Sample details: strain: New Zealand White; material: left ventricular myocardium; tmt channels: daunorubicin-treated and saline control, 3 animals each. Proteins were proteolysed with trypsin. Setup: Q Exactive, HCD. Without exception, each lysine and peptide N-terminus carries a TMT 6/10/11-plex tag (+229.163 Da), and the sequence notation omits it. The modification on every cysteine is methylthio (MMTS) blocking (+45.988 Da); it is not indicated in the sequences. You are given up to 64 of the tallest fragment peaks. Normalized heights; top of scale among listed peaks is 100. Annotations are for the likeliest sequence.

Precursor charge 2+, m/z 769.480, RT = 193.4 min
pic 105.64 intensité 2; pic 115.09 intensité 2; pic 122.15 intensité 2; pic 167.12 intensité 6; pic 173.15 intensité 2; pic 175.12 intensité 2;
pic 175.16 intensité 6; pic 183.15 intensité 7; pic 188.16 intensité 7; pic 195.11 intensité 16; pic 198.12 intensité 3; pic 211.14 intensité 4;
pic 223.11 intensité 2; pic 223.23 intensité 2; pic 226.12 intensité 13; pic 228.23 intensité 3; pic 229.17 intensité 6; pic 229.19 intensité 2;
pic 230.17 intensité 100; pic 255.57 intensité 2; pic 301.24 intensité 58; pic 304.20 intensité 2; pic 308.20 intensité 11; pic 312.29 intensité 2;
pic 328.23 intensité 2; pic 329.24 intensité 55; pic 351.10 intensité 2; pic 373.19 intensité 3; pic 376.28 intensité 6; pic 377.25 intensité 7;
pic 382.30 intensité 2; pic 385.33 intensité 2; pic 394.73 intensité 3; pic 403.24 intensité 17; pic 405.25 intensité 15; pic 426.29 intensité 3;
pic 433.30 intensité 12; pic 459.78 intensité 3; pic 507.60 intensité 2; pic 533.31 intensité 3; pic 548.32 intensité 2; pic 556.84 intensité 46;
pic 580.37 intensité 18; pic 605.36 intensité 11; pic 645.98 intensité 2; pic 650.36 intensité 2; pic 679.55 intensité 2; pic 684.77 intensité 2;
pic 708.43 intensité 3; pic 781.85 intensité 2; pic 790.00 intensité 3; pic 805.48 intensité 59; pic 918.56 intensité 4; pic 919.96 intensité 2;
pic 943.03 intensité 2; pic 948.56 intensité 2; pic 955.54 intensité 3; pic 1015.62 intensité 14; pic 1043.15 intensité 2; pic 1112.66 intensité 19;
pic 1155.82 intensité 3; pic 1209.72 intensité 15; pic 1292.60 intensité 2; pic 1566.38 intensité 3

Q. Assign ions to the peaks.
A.
376.28 y1
433.30 y2
580.37 y3
708.43 y4
805.48 y5
403.24 y5^2+
918.56 y6
459.78 y6^2+
1015.62 y7
1112.66 y8
556.84 y8^2+
1209.72 y9
605.36 y9^2+
329.24 b1
426.29 b2
394.73 y5-NH3^2+
548.32 y8-NH3^2+
301.24 a1
167.12 PP-CO internal
183.15 PL-CO internal
195.11 PP internal
198.12 PQ-CO internal
211.14 PL internal
226.12 PQ internal
308.20 PPL internal
373.19 PQF internal
405.25 PPPL internal
533.31 PPLPQ internal
230.17 intact tag

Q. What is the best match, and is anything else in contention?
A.
- VPPPLPQFGK (0.99)

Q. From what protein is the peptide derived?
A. Creatine kinase S-type, mitochondrial (CKMT2, O77814), residues 409 to 418.

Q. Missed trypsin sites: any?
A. Missed cleavages: none.